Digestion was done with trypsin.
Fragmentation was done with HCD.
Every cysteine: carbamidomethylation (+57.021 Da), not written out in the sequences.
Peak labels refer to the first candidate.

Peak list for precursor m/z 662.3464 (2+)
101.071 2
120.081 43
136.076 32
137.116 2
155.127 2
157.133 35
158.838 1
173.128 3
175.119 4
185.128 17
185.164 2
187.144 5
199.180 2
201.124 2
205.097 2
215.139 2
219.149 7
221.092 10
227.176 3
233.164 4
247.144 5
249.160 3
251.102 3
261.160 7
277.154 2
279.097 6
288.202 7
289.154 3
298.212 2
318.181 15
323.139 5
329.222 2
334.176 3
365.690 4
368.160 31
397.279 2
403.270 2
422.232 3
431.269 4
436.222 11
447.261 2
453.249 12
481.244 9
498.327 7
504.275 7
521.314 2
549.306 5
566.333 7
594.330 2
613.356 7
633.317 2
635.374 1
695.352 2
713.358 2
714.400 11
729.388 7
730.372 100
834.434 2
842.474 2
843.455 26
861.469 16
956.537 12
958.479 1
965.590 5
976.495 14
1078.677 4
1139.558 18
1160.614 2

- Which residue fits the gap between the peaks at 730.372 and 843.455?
  The interval measures 113.083 and matches leucine or isoleucine (L/I), residue mass 113.084.

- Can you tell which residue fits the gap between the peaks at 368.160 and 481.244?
  Gap: 113.084 | Match: leucine or isoleucine (L/I) | Residue mass: 113.084

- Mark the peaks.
  y1 at 175.119 | y2 at 288.202 | y4 at 504.275 | y5 at 633.317 | y6 at 730.372 | y6^2 at 365.690 | y7 at 843.455 | y7^2 at 422.232 | y8 at 956.537 | b2 at 221.092 | b3 at 368.160 | b4 at 481.244 | b5 at 594.330 | a4 at 453.249 | a5 at 566.333 | LL-CO internal at 199.180 | GF internal at 205.097 | LL internal at 227.176 | FL-CO internal at 233.164 | FL internal at 261.160 | GFL internal at 318.181 | Imm-F at 120.081 | Imm-Y at 136.076

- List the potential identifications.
  YGFLLPESQ[Deamidated]IR - high, 99%

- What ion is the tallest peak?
  m/z 730.372 is y6: the last 6 residues (PESQIR), charge 1+.

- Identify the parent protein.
  Carboxypeptidase B (CPB1, P15086), residues 385 to 395.